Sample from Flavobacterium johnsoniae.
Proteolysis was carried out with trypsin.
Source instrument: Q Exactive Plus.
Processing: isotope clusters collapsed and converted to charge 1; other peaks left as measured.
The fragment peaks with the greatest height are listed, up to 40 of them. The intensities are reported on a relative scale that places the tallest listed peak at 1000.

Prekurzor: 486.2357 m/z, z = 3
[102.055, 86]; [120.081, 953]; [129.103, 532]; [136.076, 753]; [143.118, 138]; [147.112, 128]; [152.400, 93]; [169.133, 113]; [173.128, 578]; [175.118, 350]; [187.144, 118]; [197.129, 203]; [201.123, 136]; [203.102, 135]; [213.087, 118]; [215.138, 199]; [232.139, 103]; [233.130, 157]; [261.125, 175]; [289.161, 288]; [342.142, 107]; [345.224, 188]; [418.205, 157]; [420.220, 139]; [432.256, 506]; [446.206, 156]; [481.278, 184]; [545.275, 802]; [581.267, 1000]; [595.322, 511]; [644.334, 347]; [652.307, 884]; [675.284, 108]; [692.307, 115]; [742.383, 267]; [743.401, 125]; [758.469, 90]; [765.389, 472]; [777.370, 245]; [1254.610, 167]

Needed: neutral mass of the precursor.
It is 1455.685 Da, since (m/z − 1.00728) × 3 gives that value.

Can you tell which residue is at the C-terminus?
The residue is arginine (R).

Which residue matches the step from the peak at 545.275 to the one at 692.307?
Peak-to-peak difference 147.032; matches methionine (M) with oxidation, residue mass 147.035.

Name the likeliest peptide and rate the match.
M[+15.9949]IANVM[+15.9949]LAYENR
Probability correct: 0.99

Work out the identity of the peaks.
ion	m/z
y1	175.12
y2	289.16
y3	418.21
y4	581.27
y5	652.31
y6	765.39
b2	261.13
b4	446.21
b5	545.28
b6	692.31
b2-CH4SO	197.13
b5-CH4SO	481.28
b6-NH3	675.28
a2	233.13
imm(E)	102.06
imm(Y)	136.08

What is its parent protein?
Endothelin-converting enzyme/putative endopeptidase (SAMN05444388_108136, A0A1M5RHI3), residues 397 to 408.

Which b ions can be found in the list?
b2, b4, b5 and b6.

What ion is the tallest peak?
The annotation at m/z 581.267 is y4, which stands for the last 4 residues (YENR), charge 1+.

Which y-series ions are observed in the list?
y1, y2, y3, y4, y5 and y6.